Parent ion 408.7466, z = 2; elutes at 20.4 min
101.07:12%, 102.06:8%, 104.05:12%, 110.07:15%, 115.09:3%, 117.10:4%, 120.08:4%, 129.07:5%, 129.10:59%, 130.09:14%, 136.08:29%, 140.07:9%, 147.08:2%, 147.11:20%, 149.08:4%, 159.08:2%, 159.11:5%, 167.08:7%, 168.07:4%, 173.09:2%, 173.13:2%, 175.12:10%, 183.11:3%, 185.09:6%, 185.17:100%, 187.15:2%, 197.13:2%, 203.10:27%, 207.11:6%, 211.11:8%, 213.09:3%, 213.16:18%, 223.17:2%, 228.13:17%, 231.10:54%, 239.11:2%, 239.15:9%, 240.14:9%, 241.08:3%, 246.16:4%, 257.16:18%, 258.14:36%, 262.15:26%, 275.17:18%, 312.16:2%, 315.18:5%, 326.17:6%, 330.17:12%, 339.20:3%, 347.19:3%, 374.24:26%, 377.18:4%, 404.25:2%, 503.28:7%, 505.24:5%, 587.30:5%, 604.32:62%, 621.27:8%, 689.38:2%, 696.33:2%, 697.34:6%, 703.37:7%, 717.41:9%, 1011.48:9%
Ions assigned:
m/z 147.11: y(1)+
m/z 275.17: y(2)+
m/z 374.24: y(3)+
m/z 503.28: y(4)+
m/z 604.32: y(5)+
m/z 717.41: y(6)+
m/z 213.16: b(2)+
m/z 129.10: y(1)-H2O+
m/z 130.09: y(1)-NH3+
m/z 257.16: y(2)-H2O+
m/z 258.14: y(2)-NH3+
m/z 587.30: y(5)-NH3+
m/z 185.17: a(2)+
m/z 312.16: int. TEV-H2O
m/z 330.17: int. TEV
m/z 101.07: imm Q
m/z 102.06: imm E
Sequence: VITEVQK
Posterior probability: 0.99
Mods: none; Precursor mass error: +4.1 ppm; Cleavages seen: 6 of 6; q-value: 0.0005; Order not fixed by the main ion series: none

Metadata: Sample details: material: cell pellet. The proteins underwent trypsin digestion. Which instrument? Q Exactive.